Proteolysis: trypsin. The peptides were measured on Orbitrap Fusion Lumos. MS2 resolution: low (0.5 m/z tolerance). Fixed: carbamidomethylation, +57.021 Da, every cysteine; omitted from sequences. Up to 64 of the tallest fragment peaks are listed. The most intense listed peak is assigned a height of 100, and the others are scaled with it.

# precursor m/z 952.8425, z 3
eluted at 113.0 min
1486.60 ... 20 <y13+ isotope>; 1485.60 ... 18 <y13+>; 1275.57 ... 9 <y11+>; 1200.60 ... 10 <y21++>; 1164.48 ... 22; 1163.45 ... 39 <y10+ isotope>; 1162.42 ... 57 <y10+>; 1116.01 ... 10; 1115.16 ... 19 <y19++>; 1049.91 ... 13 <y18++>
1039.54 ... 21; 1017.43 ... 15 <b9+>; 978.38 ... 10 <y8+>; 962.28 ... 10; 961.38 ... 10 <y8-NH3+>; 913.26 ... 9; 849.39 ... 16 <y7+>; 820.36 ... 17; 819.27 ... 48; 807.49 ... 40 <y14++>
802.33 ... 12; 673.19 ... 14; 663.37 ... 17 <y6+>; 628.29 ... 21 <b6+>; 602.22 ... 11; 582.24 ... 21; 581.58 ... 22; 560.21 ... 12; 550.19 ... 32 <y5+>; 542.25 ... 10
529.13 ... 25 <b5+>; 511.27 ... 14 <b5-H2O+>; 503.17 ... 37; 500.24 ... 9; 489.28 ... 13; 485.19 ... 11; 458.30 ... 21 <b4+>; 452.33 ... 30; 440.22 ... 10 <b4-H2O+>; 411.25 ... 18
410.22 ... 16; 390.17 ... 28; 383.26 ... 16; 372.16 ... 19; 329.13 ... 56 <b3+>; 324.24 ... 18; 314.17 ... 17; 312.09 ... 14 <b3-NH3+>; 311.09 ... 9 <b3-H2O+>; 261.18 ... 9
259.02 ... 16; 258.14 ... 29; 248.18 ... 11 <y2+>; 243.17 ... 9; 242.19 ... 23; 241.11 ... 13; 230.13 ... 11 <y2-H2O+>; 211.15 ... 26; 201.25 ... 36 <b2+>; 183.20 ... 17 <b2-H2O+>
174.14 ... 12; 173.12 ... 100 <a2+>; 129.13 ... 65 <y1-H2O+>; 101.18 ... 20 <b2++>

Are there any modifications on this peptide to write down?
None.

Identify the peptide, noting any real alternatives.
1. SLQEAVMEEIIKPILPSEWLNTSTK: 0.99

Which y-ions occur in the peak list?
y2, y5, y6, y7, y8, y10, y11, y13, y14, y18, y19 and y21.